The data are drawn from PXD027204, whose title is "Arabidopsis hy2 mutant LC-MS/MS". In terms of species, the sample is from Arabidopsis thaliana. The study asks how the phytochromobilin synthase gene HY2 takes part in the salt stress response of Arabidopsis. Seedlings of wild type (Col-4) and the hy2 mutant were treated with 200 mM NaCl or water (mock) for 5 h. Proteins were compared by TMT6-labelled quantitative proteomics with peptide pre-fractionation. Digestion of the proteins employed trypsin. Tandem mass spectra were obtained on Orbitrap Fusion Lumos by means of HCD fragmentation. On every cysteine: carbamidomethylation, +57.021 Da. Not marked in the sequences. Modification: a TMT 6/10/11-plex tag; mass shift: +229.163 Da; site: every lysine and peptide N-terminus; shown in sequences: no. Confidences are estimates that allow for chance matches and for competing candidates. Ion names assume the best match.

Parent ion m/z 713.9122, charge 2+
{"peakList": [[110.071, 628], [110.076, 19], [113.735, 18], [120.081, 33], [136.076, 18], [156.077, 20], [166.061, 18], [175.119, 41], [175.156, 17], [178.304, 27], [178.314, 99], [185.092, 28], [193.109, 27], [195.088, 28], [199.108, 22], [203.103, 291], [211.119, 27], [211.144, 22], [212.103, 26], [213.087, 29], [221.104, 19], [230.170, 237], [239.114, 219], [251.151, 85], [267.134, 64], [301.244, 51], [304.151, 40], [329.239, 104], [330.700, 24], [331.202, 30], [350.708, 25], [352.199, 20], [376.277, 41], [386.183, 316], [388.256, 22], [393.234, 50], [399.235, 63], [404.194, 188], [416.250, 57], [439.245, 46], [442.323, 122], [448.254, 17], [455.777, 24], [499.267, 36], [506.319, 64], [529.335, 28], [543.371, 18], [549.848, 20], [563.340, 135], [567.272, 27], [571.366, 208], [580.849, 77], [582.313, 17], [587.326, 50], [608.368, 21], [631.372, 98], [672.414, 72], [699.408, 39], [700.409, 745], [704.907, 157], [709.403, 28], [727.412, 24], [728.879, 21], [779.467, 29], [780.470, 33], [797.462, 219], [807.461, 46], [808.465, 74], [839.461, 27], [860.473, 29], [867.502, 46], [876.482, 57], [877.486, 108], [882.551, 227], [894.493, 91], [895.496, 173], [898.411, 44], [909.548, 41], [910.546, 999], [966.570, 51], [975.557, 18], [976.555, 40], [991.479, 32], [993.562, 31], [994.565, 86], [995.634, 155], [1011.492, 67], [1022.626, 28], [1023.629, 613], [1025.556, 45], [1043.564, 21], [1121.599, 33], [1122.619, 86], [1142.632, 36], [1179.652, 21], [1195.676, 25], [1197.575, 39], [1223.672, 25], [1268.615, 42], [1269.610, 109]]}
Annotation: {"267.134": "y2", "404.194": "y3", "727.412": "y6", "329.239": "b1", "442.323": "b2", "571.366": "b3", "700.409": "b4", "797.462": "b5", "910.546": "b6", "1023.629": "b7", "580.849": "b8²⁺", "631.372": "b9²⁺", "386.183": "y3-H2O", "499.267": "y4-H2O", "709.403": "y6-H2O", "301.244": "a1", "543.371": "a3", "672.414": "a4", "882.551": "a6", "995.634": "a7", "704.907": "p-H2O²⁺", "211.119": "int(HT-CO)", "211.144": "int(PL)", "221.104": "int(HT-H2O)", "239.114": "int(HT)", "251.151": "int(IH)", "352.199": "int(IHT)", "110.071": "imm H", "120.081": "imm F", "230.170": "whole tag"}
Likeliest peptide: VIEEPLIHTF [0.99]
Modified residues: only the fixed ones | Elemental formula: C65[13C]4H108N13[15N]O18 | Monoisotopic mass: 1425.8071 Da | Bonds covered: 9 of 9 | Cleavage: one end was not made by the enzyme